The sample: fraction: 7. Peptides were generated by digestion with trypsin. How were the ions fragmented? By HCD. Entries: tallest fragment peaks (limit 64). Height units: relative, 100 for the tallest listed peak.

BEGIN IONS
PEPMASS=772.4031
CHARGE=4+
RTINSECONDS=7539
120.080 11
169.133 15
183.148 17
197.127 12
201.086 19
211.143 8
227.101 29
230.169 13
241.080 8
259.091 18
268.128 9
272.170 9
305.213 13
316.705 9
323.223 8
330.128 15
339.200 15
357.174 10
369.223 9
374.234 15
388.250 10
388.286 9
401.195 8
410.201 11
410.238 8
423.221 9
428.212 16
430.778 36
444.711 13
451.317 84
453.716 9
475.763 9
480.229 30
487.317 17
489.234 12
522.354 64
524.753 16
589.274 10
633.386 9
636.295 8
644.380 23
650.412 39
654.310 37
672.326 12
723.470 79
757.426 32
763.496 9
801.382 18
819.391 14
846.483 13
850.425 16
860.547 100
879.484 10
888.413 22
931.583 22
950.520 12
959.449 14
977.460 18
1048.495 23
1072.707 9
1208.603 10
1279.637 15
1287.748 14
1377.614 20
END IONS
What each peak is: y1 451.317, y2 522.354, y3 650.412, y4 763.496, y5 860.547, y5²⁺ 430.778, y6 931.583, y10 1287.748, y10²⁺ 644.380, y12²⁺ 757.426, b3 672.326, b4 819.391, b6 977.460, b7 1048.495, b10 1377.614, y3-NH3 633.386, y14-H2O²⁺ 846.483, b2-H3PO4 487.317, b3-H2O 654.310, b4-H2O 801.382, b5-H2O 888.413, b6-H3PO4 879.484, b6-H2O 959.449, b7-H3PO4 950.520, b9-H3PO4 1208.603, b10-H3PO4 1279.637, internal PV-CO 169.133, internal PL-CO 183.148, internal PV 197.127, internal AE 201.086, internal PL 211.143, internal PE 227.101, internal EE-H2O 241.080, internal EE 259.091, internal AEE 330.128, internal PLQ 339.200, internal PSTA 357.174, internal APLQ 410.238, internal PVPE 423.221, internal PSTAA 428.212, imm F 120.080, tag ion 305.213
Candidates, best first:
1. [TMTpro]-T[Phospho]VSFSAAEEAPVPEPSTAAPLQAK[TMTpro] | good
Modifications: a TMTpro tag on the N-terminus, phosphorylation on T1 and a TMTpro tag on K24
Molecular formula: C122[13C]14H219N28[15N]4O46P
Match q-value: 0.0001
Measured neutral mass: 3085.583 Da